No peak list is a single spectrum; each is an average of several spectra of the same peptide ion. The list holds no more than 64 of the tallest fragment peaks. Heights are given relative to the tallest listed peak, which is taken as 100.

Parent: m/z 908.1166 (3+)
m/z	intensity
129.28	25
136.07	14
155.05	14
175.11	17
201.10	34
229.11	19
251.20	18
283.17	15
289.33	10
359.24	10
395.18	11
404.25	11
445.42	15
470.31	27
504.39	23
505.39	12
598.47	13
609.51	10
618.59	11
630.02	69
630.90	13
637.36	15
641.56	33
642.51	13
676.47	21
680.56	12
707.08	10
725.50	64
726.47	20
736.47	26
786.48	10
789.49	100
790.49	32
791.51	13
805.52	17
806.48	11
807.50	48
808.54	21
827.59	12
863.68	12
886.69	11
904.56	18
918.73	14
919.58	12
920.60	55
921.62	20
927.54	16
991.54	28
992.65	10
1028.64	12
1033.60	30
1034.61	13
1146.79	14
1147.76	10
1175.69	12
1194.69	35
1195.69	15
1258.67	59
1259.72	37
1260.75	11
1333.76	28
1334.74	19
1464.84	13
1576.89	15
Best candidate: LHEGEAVALISDAGTPGISDPGM(+15.99)ELAR
Estimated confidence: firm, 99%
Modified residues: oxidation on M23; Chemical formula: C115H188N32O42S; Explained intensity: 50%; Backbone bonds with an ion: 14 of 26
Peak identities: 175.11 y_1 | 359.24 y_3 | 789.49 y_7 | 904.56 y_8 | 991.54 y_9 | 1258.67 y_12 | 630.02 y_12++ | 680.56 y_13++ | 251.20 b_2 | 637.36 b_6 | 736.47 b_7 | 807.50 b_8 | 404.25 b_8++ | 920.60 b_9 | 1033.60 b_10 | 618.59 b_12++ | 1464.84 b_15 | 470.31 y_4-H2O | 790.49 y_7 isotope | 808.54 b_8 isotope | 921.62 b_9 isotope | 992.65 y_9 isotope | 1034.61 b_10 isotope | 1259.72 y_12 isotope

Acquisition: The sample was obtained from Zea mays. Fragmentation method: HCD. Fragment masses are of low resolution, good to about 0.5 m/z.